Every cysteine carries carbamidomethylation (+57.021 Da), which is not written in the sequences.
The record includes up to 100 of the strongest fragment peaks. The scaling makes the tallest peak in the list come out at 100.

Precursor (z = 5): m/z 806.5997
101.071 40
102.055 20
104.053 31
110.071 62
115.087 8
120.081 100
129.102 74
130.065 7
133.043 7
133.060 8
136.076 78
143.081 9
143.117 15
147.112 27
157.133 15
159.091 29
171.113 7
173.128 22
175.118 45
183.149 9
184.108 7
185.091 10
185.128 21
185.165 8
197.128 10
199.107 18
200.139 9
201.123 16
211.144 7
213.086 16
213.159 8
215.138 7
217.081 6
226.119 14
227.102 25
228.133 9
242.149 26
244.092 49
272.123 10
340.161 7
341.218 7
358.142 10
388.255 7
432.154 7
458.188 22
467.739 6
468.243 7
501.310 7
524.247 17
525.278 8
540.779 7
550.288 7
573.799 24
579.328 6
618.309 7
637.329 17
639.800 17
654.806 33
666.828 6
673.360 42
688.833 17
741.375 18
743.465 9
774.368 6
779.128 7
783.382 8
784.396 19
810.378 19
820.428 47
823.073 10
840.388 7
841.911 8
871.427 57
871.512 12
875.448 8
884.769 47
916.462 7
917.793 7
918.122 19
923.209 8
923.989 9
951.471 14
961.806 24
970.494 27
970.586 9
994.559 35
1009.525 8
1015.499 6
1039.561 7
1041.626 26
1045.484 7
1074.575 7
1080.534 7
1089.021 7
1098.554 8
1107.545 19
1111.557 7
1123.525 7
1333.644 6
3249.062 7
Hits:
* NPQTHLKDPDMVWDFWSLRPESLHQVSFLFSDR picked at isotope +1 - highly likely
Explained intensity: 36%
Cleavages seen: 13 of 32
Measured neutral mass: 4027.962 Da (M+1 peak)
Stretches of unproven order: N1-Q3, T4-D8, P9-M11, W13-W16, S17-L23, F30-D32
Fragment matches: 120.081 is immonium F | 110.071 is immonium H | 871.427 is y7 | 884.769 is y21+++ | 175.118 is y1 | 101.071 is immonium Q | 104.053 is immonium M | 159.091 is immonium W | 970.494 is y8 | 102.055 is immonium E | 784.396 is y6 | 918.122 is y22+++ iso1 | 524.247 is y4 | 637.329 is y5 | 688.833 is b12++ | 1098.554 is y9 | 1009.525 is y17++ | 917.793 is y22+++ | 540.779 is y9-H2O++ | 340.161 is b3 | 618.309 is y10++ | 1080.534 is y9-H2O | 468.243 is b8++ iso1 | 184.108 is a2 | 916.462 is b8-H2O | 467.739 is b8++

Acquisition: In terms of species, the sample is from Homo sapiens. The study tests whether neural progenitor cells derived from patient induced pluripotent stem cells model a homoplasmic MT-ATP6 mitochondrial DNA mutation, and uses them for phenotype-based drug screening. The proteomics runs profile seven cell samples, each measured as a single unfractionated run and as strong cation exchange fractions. The enzyme used for digestion was trypsin. Ion dissociation was performed by HCD.